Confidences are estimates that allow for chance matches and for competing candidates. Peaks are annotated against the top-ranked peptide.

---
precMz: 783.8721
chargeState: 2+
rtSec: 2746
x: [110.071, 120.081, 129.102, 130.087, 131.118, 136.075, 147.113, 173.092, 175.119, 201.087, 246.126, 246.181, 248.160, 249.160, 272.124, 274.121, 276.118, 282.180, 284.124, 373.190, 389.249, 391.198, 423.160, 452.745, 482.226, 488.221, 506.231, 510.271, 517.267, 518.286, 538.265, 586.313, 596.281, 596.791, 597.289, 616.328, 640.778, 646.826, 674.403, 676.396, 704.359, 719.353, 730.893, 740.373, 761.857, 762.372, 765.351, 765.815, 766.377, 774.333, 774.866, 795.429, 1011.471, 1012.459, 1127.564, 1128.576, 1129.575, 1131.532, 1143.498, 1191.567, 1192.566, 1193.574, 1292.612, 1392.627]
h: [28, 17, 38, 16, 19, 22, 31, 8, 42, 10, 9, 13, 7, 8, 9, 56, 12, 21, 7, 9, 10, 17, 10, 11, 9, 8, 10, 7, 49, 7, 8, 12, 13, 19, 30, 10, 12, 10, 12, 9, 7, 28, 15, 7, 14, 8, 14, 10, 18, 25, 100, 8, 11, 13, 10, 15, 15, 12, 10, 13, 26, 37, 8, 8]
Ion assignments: 120.081 = imm(F), 173.092 = a2, 175.119 = y1, 201.087 = b2, 272.124 = b3, 389.249 = y3, 452.745 = y7^2, 517.267 = y8^2, 719.353 = y12^2, 774.866 = prec-18^2, 1131.532 = y9-17, 1392.627 = b12
Match: EAAFDETERELTR
ID confidence: 99%
Modified residues: none; Intensity explained: 28%; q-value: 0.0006; Protein match: Antiviral innate immune response receptor RIG-I (Rigi, Q6Q899); Position in protein: 577-589; Organism: Mus musculus

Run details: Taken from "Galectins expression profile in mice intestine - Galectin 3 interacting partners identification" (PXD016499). This sample is of Mus musculus origin. Experimental condition: strain: C57BL/6; material: jejunum enterocytes. Proteolytic enzyme: trypsin. The data were collected using HCD fragmentation.